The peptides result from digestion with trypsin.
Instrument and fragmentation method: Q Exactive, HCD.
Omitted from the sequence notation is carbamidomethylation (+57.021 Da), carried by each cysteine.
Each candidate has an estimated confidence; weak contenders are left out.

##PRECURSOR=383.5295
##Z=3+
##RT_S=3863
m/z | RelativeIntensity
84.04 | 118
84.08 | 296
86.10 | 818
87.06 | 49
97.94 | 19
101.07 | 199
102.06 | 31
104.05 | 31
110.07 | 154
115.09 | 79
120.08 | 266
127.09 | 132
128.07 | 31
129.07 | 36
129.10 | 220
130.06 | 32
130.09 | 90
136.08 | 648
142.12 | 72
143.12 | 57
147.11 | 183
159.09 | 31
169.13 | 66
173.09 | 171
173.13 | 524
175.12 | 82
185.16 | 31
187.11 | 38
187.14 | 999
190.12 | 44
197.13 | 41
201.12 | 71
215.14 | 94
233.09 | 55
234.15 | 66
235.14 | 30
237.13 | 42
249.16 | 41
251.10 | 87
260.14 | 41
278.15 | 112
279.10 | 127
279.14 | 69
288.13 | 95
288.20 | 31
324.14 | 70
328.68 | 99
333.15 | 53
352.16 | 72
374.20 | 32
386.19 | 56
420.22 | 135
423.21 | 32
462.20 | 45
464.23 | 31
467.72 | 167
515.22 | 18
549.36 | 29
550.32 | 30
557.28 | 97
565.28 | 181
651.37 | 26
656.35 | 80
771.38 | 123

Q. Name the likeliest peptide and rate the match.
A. TIYDVHWSK (confidence 99%)

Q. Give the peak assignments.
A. 147.11: y1, 234.15: y2, 420.22: y3, 557.28: y4, 279.14: y4^2+, 656.35: y5, 328.68: y5^2+, 771.38: y6, 386.19: y6^2+, 467.72: y7^2+, 215.14: b2, 129.10: y1-H2O, 130.09: y1-NH3, 197.13: b2-H2O, 187.14: a2, 237.13: int(VH), 251.10: int(YD-CO), 279.10: int(YD), 324.14: int(HW), 352.16: int(DVH), 423.21: int(VHW), 515.22: int(YDVH), 84.08: imm. K-NH3, 86.10: imm. L/I, 110.07: imm. H, 136.08: imm. Y, 159.09: imm. W

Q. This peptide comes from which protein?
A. Probable cytosolic iron-sulfur protein assembly protein CIAO1 homolog (v1g226592, A7RWD2), residues 243 to 251.

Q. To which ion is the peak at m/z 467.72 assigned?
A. Peak at m/z 467.72, assigned y7^2+: the last 7 residues (YDVHWSK), charge 2+.

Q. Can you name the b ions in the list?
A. b2.